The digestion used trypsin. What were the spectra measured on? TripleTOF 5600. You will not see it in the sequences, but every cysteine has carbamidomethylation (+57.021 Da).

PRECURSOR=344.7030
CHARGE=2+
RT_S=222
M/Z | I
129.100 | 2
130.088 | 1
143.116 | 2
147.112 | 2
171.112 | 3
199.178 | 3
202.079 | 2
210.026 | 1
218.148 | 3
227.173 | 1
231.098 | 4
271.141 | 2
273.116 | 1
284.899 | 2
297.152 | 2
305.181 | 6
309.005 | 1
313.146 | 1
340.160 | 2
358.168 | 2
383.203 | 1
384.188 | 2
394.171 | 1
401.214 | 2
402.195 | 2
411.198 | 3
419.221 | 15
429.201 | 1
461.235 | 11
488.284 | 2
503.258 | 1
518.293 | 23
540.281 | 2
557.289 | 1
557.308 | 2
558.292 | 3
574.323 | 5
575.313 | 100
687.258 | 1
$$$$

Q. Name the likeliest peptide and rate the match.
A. LGVNSAK (99%)

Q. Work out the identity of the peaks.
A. 129.100 y1-H2O; 130.088 y1-NH3; 143.116 a2; 147.112 y1; 171.112 b2; 218.148 y2; 271.141 int. GVN; 273.116 int. NSA; 305.181 y3; 358.168 int. GVNS; 401.214 y4-H2O; 402.195 y4-NH3; 419.221 y4; 518.293 y5; 575.313 y6

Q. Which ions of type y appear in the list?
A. y1, y2, y3, y4, y5 and y6.

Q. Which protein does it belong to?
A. Amino acid ABC transporter substrate-binding protein, PAAT family (SAMN05444065_102214, A0AB38BNX9), residues 137 to 143 (shared; other genes: 1).

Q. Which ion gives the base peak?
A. The signal at m/z 575.313 corresponds to y6, namely the last 6 residues (GVNSAK), charge 1+.

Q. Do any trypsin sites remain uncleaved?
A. Missed sites: 0.